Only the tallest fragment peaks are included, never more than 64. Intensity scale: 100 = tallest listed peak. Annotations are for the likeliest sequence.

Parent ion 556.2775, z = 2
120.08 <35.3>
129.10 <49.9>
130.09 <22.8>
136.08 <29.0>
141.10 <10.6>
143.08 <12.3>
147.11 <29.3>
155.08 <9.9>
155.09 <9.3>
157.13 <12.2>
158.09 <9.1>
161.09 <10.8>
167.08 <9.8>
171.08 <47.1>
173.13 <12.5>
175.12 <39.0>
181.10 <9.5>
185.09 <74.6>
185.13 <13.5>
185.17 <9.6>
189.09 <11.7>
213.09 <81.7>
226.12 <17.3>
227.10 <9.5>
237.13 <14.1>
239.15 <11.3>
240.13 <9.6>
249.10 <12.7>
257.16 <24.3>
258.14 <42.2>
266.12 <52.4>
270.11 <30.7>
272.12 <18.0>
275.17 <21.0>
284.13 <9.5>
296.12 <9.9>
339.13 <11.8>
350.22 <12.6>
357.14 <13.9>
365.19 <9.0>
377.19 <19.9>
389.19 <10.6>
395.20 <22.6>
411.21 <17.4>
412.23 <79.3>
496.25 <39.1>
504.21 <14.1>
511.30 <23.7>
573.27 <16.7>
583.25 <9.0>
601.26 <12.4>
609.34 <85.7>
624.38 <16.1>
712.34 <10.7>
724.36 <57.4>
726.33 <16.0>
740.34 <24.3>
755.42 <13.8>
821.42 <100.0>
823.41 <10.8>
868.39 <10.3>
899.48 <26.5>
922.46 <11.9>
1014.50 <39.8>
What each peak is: y1 +K = 147.11, y2 +Q = 275.17, y3 +H = 412.23, y4 +V = 511.30, y5 +L = 624.38, y6 +M = 755.42, y8 +GS = 899.48, y9 +D = 1014.50, b2 +PD = 213.09, b3 +G = 270.11, b4 +S = 357.14, b6 +ML = 601.26, y1-H2O = 129.10, y1-NH3 = 130.09, y2-H2O = 257.16, y2-NH3 = 258.14, y3-NH3 = 395.20, b4-H2O = 339.13, b6-H2O = 583.25, a2 = 185.09, a6 = 573.27, internal LVH = 350.22, internal VHQ = 365.19, internal GSML = 389.19
Best candidate: PDGSMLVHQK
P(correct): 90%
Chemical formula: C47H78N14O15S
Theoretical neutral mass: 1110.5492 Da
Cleavages seen: 9 of 9
Termini: one end was not made by the enzyme
Residues whose order the peaks leave open: none

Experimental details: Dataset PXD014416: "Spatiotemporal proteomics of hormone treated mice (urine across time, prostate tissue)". The sample material stems from Mus musculus. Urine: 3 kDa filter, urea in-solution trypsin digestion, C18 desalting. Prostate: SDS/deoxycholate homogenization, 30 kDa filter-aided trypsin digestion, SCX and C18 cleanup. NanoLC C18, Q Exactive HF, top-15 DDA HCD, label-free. Sample details: material: prostate; treatment: untreated; time: 8 weeks. The peptides result from digestion with trypsin. Fragmentation was carried out by HCD.